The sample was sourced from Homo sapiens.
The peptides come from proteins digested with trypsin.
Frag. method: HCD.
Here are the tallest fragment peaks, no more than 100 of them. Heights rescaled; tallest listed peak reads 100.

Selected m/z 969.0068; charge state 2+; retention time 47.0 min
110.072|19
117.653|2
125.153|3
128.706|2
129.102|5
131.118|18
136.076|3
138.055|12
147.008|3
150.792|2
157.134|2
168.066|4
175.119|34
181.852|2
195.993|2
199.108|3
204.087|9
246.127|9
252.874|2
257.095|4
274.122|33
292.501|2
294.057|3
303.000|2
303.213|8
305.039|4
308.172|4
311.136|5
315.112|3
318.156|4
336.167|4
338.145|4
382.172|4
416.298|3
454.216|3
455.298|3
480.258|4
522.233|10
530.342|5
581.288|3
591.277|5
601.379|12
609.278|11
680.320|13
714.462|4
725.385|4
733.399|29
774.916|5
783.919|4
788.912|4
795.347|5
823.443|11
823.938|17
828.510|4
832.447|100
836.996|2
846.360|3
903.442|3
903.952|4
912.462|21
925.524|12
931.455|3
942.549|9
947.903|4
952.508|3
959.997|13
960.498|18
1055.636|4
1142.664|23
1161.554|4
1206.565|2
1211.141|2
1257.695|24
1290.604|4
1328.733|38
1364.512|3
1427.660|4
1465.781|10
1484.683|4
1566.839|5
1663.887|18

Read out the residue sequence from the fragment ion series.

Neutral mass 1935.999 Da (precursor m/z 969.0068, 2+).

y series, C-terminal end first, starting from the mass of water plus a proton (19.018):
y1 175.119: +156.101 = R
y2 303.213: +128.094 = K
y3 416.298: +113.085 = L/I
y4 530.342: +114.044 = N
y5 601.379: +71.037 = A
y6 714.462: +113.083 = L/I
y7 828.510: +114.048 = N
y8 942.549: +114.039 = N
y9 1055.636: +113.087 = L/I
y10 1142.664: +87.028 = S
y11 1257.695: +115.031 = D
y12 1328.733: +71.038 = A
y13 1465.781: +137.048 = H
y14 1566.839: +101.058 = T
y15 1663.887: +97.048 = P
The last y ion falls 273.12 short of MH+, which corresponds to a gap (could be C(+57.02) + L/I, or S + W, in either order)

b ions, from the N-terminus, starting at a proton (1.007):
b2 274.122: +273.115 = a gap (could be C(+57.02) + L/I, or S + W, in either order)
b? 609.278: +335.156 = a gap that this step does not resolve
b? 680.320: +71.042 = A
b? 795.347: +115.027 = D

Result: <gap 273.115>PTHADSLNNLANLKR, incomplete where a mass is shown. Mass does not tell L from I, so L stands for either.

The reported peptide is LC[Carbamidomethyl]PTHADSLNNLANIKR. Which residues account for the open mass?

- LC[Carbamidomethyl]: calculated 273.115, observed 273.115
The whole peptide comes to 1935.995 Da, against 1935.999 measured.

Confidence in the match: very strong
Ions assigned: 110.072 immonium H; 175.119 y1; 199.108 PT internal; 246.127 a2; 274.122 b2; 303.213 y2; 318.156 PTH-H2O internal; 336.167 PTH internal; 416.298 y3; 454.216 b4-H2O; 522.233 PTHAD internal; 530.342 y4; 581.288 a5; 591.277 b5-H2O; 601.379 y5; 609.278 b5; 680.320 b6; 714.462 y6; 733.399 y13^2+; 774.916 y14-H2O^2+; 783.919 y14^2+; 795.347 b7; 823.443 y15-H2O^2+; 823.938 y15-NH3^2+; 828.510 y7; 832.447 y15^2+; 903.952 y16-NH3^2+; 912.462 y16^2+; 925.524 y8-NH3; 942.549 y8; 959.997 p-H2O^2+; 960.498 p-NH3^2+; 1055.636 y9; 1142.664 y10; 1257.695 y11; 1328.733 y12; 1465.781 y13; 1566.839 y14; 1663.887 y15